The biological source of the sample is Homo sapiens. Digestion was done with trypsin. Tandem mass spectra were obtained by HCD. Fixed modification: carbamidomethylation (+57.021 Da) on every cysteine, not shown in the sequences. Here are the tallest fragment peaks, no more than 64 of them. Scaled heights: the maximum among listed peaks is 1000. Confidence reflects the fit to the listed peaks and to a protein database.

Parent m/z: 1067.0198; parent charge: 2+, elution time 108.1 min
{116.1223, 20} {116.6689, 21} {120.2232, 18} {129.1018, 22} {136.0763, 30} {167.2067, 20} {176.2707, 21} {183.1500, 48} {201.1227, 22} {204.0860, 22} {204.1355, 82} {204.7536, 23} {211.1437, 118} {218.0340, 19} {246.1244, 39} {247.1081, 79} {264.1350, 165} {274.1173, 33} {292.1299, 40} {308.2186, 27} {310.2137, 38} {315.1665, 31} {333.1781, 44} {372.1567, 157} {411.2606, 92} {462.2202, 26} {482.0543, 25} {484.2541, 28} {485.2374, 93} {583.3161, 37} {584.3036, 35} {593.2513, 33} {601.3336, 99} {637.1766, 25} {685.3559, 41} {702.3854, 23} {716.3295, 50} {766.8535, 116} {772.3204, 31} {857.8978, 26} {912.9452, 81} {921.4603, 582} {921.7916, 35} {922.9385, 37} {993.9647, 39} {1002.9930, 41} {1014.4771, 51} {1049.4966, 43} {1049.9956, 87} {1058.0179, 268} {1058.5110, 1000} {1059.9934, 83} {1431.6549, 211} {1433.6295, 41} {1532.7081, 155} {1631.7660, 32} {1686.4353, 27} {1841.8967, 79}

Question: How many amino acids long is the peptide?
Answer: 18 residues.

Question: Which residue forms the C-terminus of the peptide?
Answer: That is lysine (K).

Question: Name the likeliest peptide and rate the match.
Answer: QYPLVTPNEERNVMEEGK [firm, 99%]

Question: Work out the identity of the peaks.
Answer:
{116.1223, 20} [none] {116.6689, 21} [none] {120.2232, 18} [none] {129.1018, 22} [y1-H2O] {136.0763, 30} [imm Y] {167.2067, 20} [none] {176.2707, 21} [none] {183.1500, 48} [PL-CO internal] {201.1227, 22} [VT internal] {204.0860, 22} [none] {204.1355, 82} [y2] {204.7536, 23} [none] {211.1437, 118} [PL internal] {218.0340, 19} [none] {246.1244, 39} [none] {247.1081, 79} [none] {264.1350, 165} [a2] {274.1173, 33} [b2-H2O] {292.1299, 40} [b2] {308.2186, 27} [none] {310.2137, 38} [PLV internal] {315.1665, 31} [y3-H2O] {333.1781, 44} [y3] {372.1567, 157} [b3-NH3] {411.2606, 92} [PLVT internal] {462.2202, 26} [y4] {482.0543, 25} [none] {484.2541, 28} [b4-H2O] {485.2374, 93} [b4-NH3] {583.3161, 37} [b5-H2O] {584.3036, 35} [b5-NH3] {593.2513, 33} [y5] {601.3336, 99} [b5] {637.1766, 25} [none] {685.3559, 41} [b6-NH3] {702.3854, 23} [b6] {716.3295, 50} [y12²⁺] {766.8535, 116} [y13²⁺] {772.3204, 31} [none] {857.8978, 26} [none] {912.9452, 81} [y16-NH3²⁺] {921.4603, 582} [y16²⁺] {921.7916, 35} [none] {922.9385, 37} [none] {993.9647, 39} [b17²⁺] {1002.9930, 41} [y17²⁺] {1014.4771, 51} [none] {1049.4966, 43} [none] {1049.9956, 87} [none] {1058.0179, 268} [precursor-H2O²⁺] {1058.5110, 1000} [precursor-NH3²⁺] {1059.9934, 83} [none] {1431.6549, 211} [y12] {1433.6295, 41} [none] {1532.7081, 155} [y13] {1631.7660, 32} [y14] {1686.4353, 27} [none] {1841.8967, 79} [y16]

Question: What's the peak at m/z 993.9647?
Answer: The peak at m/z 993.9647 is assigned to b17²⁺, which represents the first 17 residues (QYPLVTPNEERNVMEEG), charge 2+.

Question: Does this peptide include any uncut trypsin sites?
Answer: 1, located after R11.

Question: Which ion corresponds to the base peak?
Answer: m/z 1058.5110 represents precursor-NH3²⁺, namely the whole peptide after loss of ammonia.